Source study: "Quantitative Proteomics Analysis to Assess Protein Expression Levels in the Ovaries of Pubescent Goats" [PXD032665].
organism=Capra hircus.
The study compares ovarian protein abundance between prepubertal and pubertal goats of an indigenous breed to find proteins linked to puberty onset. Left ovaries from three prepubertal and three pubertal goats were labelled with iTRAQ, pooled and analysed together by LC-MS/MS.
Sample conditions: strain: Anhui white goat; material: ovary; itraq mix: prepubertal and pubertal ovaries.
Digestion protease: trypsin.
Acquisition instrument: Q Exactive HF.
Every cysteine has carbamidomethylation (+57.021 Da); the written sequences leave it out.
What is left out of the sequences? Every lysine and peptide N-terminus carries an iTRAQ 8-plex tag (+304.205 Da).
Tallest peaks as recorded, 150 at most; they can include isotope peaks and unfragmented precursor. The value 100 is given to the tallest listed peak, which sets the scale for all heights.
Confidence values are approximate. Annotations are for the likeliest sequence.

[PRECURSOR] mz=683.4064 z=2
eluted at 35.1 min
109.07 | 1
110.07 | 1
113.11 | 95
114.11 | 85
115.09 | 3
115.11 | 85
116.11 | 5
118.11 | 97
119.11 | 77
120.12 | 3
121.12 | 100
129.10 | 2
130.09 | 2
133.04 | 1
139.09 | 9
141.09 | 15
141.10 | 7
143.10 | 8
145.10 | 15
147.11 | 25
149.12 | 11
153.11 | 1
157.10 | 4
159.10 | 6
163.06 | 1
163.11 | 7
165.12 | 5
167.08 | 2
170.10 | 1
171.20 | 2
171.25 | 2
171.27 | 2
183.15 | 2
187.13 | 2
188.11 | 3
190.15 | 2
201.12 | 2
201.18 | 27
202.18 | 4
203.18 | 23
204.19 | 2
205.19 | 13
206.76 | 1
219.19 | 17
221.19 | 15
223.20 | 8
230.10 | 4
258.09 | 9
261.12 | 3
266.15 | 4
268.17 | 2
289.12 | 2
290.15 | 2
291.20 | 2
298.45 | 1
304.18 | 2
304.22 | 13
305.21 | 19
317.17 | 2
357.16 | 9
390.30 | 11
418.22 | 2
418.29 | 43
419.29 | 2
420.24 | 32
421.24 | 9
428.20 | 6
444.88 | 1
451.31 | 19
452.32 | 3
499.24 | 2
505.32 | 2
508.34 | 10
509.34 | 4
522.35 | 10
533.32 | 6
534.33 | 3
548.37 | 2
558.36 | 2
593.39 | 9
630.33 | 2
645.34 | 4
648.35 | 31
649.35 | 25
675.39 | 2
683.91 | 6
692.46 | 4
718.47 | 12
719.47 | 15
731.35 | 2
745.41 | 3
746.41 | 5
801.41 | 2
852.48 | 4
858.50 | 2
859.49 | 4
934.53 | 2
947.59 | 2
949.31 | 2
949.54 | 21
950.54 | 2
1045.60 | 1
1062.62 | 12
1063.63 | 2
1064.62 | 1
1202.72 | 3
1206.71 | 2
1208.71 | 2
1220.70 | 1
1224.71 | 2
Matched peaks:
  113.11 reporter ion
  114.11 reporter ion
  115.11 reporter ion
  116.11 reporter ion
  118.11 reporter ion
  119.11 reporter ion
  120.12 reporter ion
  121.12 reporter ion
  305.21 cleaved tag
  420.24 b(1)
  421.24 b(1) 13C
  451.31 y(1)
  452.32 y(1) 13C
  505.32 a(2)
  508.34 y(2)
  509.34 y(2) 13C
  533.32 b(2)
  534.33 b(2) 13C
  630.33 b(3)-18
  648.35 b(3)
  649.35 b(3) 13C
  718.47 y(4)
  745.41 b(4)
  858.50 b(5)
Call: DLDPIGK 90%
PTMs: only the fixed ones
Elemental formula: C47[13C]14H104N14[15N]2O18
Calculated monoisotopic mass: 1364.8125 Da
Intensity explained: 59%
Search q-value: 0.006
Stretches of unproven order: none